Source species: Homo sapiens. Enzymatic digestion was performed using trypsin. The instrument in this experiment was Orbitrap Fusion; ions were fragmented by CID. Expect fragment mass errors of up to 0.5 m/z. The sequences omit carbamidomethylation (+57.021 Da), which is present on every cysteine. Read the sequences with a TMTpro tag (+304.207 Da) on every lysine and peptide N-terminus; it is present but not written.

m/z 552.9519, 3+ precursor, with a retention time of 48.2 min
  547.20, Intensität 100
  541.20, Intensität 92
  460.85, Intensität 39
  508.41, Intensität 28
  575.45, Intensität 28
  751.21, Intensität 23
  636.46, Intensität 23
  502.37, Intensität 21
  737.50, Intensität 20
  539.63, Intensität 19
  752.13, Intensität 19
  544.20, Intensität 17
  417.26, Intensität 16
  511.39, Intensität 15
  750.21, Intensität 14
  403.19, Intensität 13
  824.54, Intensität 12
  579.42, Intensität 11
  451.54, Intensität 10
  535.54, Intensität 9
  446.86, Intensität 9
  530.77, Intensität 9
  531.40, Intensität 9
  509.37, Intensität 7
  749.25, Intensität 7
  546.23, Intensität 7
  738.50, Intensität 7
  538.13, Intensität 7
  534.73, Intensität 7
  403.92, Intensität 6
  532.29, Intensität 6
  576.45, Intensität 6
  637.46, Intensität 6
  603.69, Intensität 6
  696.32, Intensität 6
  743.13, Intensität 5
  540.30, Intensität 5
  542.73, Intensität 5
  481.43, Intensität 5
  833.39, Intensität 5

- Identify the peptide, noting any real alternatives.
  ACCHSTGAGK 99%

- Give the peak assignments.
  417.26 = b4(2+) | 460.85 = b5(2+) | 481.43 = y7(2+) | 502.37 = b6-H2O(2+) | 508.41 = y2 | 509.37 = y2 isotope | 511.39 = b6(2+) | 530.77 = b7-H2O(2+) | 547.20 = p-H2O(3+) | 575.45 = b8(2+) | 579.42 = y3 | 636.46 = y4 | 637.46 = y4 isotope | 696.32 = b3 | 737.50 = y5 | 738.50 = y5 isotope | 824.54 = y6 | 833.39 = b4

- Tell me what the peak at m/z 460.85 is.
  m/z: 460.85 | Ion: b5(2+) | Description: the first 5 residues (ACCHS), charge 2+

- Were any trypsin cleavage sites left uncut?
  No site was missed.